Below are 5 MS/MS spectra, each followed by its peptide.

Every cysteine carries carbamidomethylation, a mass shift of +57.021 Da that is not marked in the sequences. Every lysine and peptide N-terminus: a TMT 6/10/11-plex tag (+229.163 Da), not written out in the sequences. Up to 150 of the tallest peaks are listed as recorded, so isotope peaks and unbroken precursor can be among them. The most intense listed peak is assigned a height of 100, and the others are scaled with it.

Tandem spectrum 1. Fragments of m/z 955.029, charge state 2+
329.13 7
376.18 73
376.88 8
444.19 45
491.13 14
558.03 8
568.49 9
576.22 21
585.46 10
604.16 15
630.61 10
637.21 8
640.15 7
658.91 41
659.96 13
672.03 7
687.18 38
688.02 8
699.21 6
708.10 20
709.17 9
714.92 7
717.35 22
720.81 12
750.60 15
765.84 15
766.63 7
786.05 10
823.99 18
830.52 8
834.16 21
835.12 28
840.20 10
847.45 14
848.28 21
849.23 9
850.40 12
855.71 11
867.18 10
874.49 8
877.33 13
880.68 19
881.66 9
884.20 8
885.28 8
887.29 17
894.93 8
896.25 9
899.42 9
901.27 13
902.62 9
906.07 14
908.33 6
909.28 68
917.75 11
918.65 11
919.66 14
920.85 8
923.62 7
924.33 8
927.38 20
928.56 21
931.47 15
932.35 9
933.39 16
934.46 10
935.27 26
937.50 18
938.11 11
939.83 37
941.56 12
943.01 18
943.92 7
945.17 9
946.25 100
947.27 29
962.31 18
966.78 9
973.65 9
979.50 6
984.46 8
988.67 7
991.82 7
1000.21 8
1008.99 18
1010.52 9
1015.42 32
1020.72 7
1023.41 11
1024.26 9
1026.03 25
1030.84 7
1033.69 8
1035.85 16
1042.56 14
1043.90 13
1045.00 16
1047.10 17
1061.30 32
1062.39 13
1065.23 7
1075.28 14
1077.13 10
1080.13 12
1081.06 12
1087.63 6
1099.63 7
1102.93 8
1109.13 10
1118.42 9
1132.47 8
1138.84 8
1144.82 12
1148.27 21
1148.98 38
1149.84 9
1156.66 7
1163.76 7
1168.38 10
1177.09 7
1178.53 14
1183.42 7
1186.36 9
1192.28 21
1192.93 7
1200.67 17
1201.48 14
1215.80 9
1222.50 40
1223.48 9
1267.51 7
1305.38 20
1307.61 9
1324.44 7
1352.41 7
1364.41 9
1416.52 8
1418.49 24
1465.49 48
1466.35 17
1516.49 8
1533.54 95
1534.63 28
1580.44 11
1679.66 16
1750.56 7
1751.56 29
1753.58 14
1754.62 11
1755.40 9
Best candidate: VDNEFLNMLLDK (near certain)
Calculated mass: 1908.0432 Da; Protein match: SURP and G-patch domain-containing protein 2 (Sugp2, Q8CH09); Location: 388-399; Taxon: Mus musculus; Order taken from the database: none
Assigned peaks: 1533.54 [b11], 376.18 [y1], 1465.49 [y10], 444.19 [b2], 1222.50 [y8], 687.18 [b4], 1061.30 [b7], 1534.63 [b11 iso1], 1418.49 [b10], 717.35 [y4], 834.16 [b5], 848.28 [y5], 1192.28 [b8], 1305.38 [b9], 962.31 [y6], 1466.35 [y10 iso1], 604.16 [y3], 1075.28 [y7], 491.13 [y2], 1062.39 [b7 iso1], 1223.48 [y8 iso1], 849.23 [y5 iso1], 688.02 [b4 iso1], 558.03 [b3], 329.13 [b1], 699.21 [y4-H2O]

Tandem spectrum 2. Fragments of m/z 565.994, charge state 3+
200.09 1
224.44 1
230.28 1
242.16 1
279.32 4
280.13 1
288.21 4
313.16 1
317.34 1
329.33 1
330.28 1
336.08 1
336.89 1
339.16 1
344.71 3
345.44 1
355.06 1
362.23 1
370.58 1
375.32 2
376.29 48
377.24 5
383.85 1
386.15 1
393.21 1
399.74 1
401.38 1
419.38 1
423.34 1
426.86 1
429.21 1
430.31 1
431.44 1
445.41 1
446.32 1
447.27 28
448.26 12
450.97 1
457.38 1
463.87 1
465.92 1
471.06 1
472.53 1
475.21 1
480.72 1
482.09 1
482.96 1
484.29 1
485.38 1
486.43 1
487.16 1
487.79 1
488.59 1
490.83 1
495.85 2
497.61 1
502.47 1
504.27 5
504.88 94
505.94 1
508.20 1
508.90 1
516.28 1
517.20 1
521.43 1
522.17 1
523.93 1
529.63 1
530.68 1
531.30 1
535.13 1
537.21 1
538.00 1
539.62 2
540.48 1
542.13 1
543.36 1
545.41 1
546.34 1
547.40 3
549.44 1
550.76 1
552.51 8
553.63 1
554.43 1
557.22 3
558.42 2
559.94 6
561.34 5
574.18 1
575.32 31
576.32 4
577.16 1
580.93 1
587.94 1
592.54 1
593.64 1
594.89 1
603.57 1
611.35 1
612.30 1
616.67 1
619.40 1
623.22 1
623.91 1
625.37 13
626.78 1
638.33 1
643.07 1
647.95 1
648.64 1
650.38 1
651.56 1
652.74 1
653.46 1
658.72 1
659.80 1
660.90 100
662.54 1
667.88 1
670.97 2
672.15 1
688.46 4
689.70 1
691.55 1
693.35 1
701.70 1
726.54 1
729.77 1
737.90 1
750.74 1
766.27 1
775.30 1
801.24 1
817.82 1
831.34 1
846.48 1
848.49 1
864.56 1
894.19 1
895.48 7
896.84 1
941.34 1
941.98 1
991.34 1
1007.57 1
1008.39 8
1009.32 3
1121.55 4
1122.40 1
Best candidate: SSAYQELLQAK (near certain)
Calculated mass: 1694.9609 Da; Protein match: Regulator of G-protein signaling 7 (Rgs7, O54829); Location: 441-451; Taxon: Mus musculus; Order taken from the database: S1-E6
Assigned peaks: 660.90 [b10++], 504.88 [b7++], 376.29 [y1], 575.32 [y3], 447.27 [y2], 625.37 [b9++], 552.51 [b8-H2O++], 1008.39 [b7], 895.48 [b6], 559.94 [precursor-H2O+++], 377.24 [y1 iso1], 561.34 [b8++], 288.21 [y3++], 688.46 [y4], 1121.55 [b8], 576.32 [y3 iso1], 1009.32 [b7 iso1], 344.71 [y4++], 1122.40 [b8 iso1]

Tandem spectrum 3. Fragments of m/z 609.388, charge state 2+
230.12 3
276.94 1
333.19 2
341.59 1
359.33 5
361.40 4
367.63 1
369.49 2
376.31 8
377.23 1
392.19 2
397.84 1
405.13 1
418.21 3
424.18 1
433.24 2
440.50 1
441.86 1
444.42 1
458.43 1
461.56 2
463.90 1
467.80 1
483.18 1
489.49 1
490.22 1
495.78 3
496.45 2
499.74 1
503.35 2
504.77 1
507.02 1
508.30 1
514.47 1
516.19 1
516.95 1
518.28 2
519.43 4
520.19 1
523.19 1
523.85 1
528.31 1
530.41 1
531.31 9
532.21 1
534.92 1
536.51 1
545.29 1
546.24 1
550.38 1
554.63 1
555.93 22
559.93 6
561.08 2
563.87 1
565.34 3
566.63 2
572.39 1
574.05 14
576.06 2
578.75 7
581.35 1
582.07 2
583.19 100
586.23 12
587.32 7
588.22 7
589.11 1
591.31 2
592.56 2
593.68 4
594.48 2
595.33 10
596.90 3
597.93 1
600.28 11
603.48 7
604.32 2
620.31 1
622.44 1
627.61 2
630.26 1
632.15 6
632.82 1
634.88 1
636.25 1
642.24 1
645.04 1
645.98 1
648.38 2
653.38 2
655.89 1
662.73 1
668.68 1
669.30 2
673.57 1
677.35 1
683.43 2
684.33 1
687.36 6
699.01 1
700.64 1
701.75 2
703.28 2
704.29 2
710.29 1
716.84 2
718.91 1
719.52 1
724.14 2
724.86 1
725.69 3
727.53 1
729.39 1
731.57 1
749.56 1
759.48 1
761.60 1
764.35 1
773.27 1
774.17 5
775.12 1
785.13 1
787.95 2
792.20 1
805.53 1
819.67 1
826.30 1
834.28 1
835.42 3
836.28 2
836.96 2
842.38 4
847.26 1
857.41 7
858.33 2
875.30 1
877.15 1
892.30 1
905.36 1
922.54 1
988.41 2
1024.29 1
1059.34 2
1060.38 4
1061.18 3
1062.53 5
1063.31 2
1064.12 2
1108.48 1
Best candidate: MGITPLK (very likely)
Calculated mass: 1216.7619 Da; Protein match: General transcription factor 3C polypeptide 1 (Gtf3c1, Q8K284); Location: 771-777; Taxon: Mus musculus; Order taken from the database: P5-L6
Assigned peaks: 586.23 [y3], 600.28 [precursor-H2O++], 531.31 [b3], 376.31 [y1], 857.41 [y6], 632.15 [b4], 687.36 [y4], 842.38 [b6], 418.21 [b2], 858.33 [y6 iso1], 377.23 [y1 iso1], 532.21 [b3 iso1]

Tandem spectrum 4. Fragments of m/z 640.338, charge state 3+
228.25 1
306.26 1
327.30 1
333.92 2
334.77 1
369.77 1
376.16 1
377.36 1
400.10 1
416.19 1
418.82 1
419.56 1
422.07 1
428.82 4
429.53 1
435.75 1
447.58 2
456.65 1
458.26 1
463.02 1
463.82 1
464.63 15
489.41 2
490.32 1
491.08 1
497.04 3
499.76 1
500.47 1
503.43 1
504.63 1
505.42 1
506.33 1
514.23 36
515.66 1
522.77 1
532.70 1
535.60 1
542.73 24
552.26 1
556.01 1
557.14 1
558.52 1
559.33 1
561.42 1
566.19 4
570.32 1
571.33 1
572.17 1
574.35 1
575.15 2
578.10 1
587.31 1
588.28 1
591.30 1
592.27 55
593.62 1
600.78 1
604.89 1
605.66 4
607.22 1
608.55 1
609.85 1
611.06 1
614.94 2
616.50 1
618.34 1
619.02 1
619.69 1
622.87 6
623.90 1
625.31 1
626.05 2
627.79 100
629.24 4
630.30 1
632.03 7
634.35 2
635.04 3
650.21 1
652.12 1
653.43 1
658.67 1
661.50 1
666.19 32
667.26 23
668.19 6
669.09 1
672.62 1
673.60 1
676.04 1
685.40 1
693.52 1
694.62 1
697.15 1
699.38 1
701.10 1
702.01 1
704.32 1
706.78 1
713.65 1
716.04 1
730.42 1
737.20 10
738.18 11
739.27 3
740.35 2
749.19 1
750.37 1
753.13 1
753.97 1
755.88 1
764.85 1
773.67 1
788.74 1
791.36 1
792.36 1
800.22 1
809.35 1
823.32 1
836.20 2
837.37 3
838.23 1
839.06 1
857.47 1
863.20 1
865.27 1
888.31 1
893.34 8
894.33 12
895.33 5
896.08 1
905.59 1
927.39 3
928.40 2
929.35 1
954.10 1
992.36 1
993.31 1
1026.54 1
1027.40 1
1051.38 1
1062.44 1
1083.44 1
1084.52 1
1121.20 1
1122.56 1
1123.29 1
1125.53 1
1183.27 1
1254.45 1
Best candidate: GLAEAQGAVGVAPFCSR (very likely)
Calculated mass: 1917.9934 Da; Order taken from the database: G1-G7, P13-R17
Assigned peaks: 627.79 [b12++], 592.27 [b11++], 514.23 [b9++], 666.19 [y5], 542.73 [b10++], 464.63 [b8++], 737.20 [y6], 893.34 [y8], 428.82 [b7++], 497.04 [y9++], 927.39 [b8]

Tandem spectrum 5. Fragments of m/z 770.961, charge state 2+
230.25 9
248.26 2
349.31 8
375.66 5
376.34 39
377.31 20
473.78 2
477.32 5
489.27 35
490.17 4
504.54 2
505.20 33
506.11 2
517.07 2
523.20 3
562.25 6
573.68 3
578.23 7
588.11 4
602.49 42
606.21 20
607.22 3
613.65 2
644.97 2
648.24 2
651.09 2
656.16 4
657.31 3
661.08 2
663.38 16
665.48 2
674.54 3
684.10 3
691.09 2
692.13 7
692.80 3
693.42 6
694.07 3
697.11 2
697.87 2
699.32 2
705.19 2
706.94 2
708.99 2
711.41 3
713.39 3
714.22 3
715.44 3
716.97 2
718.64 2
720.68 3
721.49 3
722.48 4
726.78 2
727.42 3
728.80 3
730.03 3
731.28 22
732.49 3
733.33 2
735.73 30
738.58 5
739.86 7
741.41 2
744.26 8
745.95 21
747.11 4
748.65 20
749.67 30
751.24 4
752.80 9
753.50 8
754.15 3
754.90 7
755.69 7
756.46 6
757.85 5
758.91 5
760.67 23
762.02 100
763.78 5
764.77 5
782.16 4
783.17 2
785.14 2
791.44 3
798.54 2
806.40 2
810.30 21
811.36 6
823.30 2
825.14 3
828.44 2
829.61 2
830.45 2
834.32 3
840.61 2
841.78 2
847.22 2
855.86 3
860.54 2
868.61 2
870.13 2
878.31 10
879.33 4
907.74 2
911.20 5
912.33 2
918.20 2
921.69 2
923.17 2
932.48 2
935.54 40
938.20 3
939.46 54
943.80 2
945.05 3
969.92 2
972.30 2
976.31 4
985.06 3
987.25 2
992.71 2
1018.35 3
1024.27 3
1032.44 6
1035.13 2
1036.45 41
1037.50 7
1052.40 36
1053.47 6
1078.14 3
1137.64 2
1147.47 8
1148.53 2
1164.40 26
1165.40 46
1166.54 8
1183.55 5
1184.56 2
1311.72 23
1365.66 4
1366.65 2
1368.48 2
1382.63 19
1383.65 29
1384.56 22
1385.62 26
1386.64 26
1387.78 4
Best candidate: FQTGFEILK (near certain)
Calculated mass: 1539.9067 Da; Protein match: Zinc finger ZZ-type and EF-hand domain-containing protein 1 (Zzef1, Q5SSH7); Location: 2765-2773; Taxon: Mus musculus; Order taken from the database: none
Assigned peaks: 762.02 [precursor-H2O++], 939.46 [b6], 1165.40 [b8], 602.49 [y3], 1036.45 [y7], 935.54 [y6], 376.34 [y1], 1052.40 [b7], 489.27 [y2], 505.20 [b2], 1164.40 [y8], 731.28 [y4], 810.30 [b5], 606.21 [b3], 663.38 [b4], 878.31 [y5], 1147.47 [b8-H2O or y8-NH3], 349.31 [a1], 1166.54 [b8 iso1], 578.23 [a3], 1037.50 [y7 iso1], 1053.47 [b7 iso1], 811.36 [b5 iso1], 477.32 [a2], 490.17 [y2 iso1], 879.33 [y5 iso1], 713.39 [y4-H2O], 607.22 [b3 iso1], 506.11 [b2 iso1]

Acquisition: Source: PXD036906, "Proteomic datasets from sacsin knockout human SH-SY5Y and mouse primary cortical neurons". Organism(s): Mus musculus. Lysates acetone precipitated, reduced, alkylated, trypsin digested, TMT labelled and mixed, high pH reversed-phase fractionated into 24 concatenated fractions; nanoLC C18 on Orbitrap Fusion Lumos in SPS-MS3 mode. Peptides were generated by digestion with trypsin. Which fragmentation method? CID. Fragment masses are of low resolution, good to about 0.5 m/z.